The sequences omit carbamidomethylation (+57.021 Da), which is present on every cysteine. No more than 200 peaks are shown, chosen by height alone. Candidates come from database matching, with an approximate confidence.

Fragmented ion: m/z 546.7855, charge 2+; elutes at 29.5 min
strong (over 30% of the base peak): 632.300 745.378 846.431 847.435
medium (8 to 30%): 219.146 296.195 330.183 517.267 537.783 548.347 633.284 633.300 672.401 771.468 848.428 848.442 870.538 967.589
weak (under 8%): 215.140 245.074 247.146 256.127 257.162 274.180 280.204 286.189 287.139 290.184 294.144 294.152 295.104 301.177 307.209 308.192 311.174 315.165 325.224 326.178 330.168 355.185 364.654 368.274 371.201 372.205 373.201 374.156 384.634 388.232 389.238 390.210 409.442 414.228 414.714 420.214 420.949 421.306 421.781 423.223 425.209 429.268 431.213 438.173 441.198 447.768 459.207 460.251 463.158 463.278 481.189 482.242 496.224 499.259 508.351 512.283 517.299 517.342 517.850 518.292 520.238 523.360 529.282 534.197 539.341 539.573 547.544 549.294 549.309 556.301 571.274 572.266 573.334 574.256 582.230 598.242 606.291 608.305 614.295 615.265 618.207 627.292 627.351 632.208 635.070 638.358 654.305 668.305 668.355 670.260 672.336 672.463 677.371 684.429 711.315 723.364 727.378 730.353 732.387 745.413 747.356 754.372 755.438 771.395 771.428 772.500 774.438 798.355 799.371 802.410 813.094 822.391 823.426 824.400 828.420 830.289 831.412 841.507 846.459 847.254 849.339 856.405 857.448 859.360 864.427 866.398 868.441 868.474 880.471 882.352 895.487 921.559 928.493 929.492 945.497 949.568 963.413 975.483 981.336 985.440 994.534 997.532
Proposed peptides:
#1 FVTIDENVR [99%]
Chemical formula: C48H77N13O16 | Precursor error: -4.3 ppm | Observed mass: 1091.556 Da | Specificity: one end was not made by the enzyme | Order taken from the database: N7-R9
Marked peaks: 846.43 y7, 632.30 y5, 745.38 y6, 847.44 y7 isotope, 633.30 y5 isotope, 517.27 y4, 848.44 y7 2nd isotope, 330.18 b3-H2O, 219.15 a2, 537.78 precursor-H2O++, 945.50 y8, 499.26 y4-H2O, 330.17 int(TID), 373.20 y6++, 371.20 y3-NH3, 388.23 y3, 414.71 y7-H2O++, 245.07 int(DE), 372.21 y3-NH3 isotope, 215.14 int(TI), 247.15 b2, 615.27 y5-NH3, 727.38 y6-H2O, 389.24 y3 isotope, 459.21 int(TIDE), 257.16 y2-NH3, 614.30 y5-H2O, 828.42 y7-H2O

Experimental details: The sample under study is from Caulobacter vibrioides NA1000. Digestion was done with trypsin. Which instrument? timsTOF Pro.